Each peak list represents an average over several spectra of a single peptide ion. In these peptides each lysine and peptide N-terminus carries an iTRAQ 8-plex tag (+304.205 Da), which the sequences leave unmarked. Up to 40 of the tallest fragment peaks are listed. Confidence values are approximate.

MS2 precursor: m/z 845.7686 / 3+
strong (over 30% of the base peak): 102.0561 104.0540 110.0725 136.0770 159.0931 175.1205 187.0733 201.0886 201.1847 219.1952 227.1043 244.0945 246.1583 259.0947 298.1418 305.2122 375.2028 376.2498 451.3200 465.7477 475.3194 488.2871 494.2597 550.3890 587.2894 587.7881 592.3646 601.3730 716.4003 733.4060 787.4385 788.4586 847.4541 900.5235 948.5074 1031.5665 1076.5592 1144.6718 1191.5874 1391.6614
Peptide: AVEENTGADAELMLADIIEAR, probability 99%
Chemical formula: C100[13C]7H179N28[15N]O39S
Calculated monoisotopic mass: 2534.2841 Da
Matched intensity: 64%
Bonds covered: 17 of 20
Species: Escherichia coli
Residues whose order the peaks leave open: G7-A8, A10-E11
Interpreted peaks: 102.06 is imm. E, 104.05 is imm. M, 175.12 is y1, 187.07 is int AD, 201.09 is int AE, 244.09 is int EN, 246.16 is y2, 259.09 is int EE, 305.21 is tag ion, 375.20 is y3, 376.25 is b1, 475.32 is b2, 488.29 is y4, 601.37 is y5, 716.40 is y6, 733.41 is b4, 787.44 is y7, 847.45 is b5, 900.52 is y8, 948.51 is b6, 1031.57 is y9, 1076.56 is b8, 1191.59 is b9, 1391.66 is b11

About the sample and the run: This one is from Escherichia coli. Fragmentation method: HCD.